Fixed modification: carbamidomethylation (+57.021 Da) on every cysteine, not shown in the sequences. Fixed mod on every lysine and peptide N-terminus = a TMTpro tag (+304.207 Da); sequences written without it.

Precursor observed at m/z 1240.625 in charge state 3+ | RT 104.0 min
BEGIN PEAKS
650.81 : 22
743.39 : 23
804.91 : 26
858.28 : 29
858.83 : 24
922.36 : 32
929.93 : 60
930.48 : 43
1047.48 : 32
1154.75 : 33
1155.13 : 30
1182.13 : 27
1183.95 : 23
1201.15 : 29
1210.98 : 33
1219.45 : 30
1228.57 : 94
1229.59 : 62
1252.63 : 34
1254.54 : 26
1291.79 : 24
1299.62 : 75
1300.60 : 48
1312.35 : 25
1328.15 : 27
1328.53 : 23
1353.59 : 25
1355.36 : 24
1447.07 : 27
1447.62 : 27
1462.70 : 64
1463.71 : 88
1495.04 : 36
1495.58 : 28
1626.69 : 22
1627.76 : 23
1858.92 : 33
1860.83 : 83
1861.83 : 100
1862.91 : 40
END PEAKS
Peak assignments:
ion	m/z
y3+	743.39
y8+	1228.57
y9+	1299.62
y9++	650.81
y10+	1462.70
y14+	1858.92
y14++	929.93
y16++	1047.48
b9+	1252.63
b13+	1626.69
b15+	1860.83
b20++	1210.98
y8+ isotope	1229.59
y9+ isotope	1300.60
b15+ isotope	1861.83
Peptide: CGPPPPIDNGDTTSFPLSVYAPDSSVEYK isolated at M+1
Probability correct: 0.45
Alternative assignments: CGPPPPIDN[+0.9840]GDTTSFPLSVYAPDSSVEYK, 0.05

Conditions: In terms of species, the sample is from Macaca mulatta. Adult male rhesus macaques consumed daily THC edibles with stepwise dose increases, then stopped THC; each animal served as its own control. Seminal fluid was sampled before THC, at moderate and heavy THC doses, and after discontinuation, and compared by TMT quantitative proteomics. Conditions of this sample: run type: fraction series; material: seminal fluid; mixed conditions: pre-THC, moderate THC, heavy THC and post-discontinuation samples plus pooled reference. Peptides were generated by digestion with trypsin. Data acquired on Orbitrap Fusion. The fragment scans are low resolution (about ±0.5 m/z).